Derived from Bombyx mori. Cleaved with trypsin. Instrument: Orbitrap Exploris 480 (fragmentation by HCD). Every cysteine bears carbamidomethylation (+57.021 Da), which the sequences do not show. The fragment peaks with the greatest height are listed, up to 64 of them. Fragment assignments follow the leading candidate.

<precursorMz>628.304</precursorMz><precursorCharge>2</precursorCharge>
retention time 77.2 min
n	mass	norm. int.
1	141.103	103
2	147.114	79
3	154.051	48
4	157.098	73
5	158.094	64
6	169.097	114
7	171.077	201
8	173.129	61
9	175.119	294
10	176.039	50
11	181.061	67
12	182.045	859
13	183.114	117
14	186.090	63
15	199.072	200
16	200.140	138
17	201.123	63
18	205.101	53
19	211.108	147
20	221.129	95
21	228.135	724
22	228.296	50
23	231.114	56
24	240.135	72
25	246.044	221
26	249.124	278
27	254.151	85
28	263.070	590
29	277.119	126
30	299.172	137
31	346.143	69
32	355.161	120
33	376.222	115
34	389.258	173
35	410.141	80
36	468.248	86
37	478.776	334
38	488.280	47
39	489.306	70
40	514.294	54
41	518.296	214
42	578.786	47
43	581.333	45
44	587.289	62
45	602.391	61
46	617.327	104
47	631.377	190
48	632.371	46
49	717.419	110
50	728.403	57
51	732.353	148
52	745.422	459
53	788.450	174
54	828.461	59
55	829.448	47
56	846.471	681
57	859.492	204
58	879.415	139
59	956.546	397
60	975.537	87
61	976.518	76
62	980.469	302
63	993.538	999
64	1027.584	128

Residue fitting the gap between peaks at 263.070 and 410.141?
A gap of 147.071 fits phenylalanine (F), residue mass 147.068.

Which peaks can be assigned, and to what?
158.094  y1-NH3
175.119  y1
199.072  b2-CH4SO
263.070  b2
346.143  b3-CH4SO
410.141  b3
518.296  y4
631.377  y5
728.403  y6-NH3
745.422  y6
828.461  y7-H2O
829.448  y7-NH3
846.471  y7
975.537  y8-H2O
976.518  y8-NH3
993.538  y8

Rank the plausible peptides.
DM[+15.9949]FTNLETIR
Reliability: 0.99
Likely also present: LNAPAADIISAAK (2+, m/z 627.86): y1 147.114, b2 228.135, b3 299.172, y4 376.222, y5 489.306, y6 602.391, y7 717.419, y8 788.450, y9 859.492, y10 956.546, y11 1027.584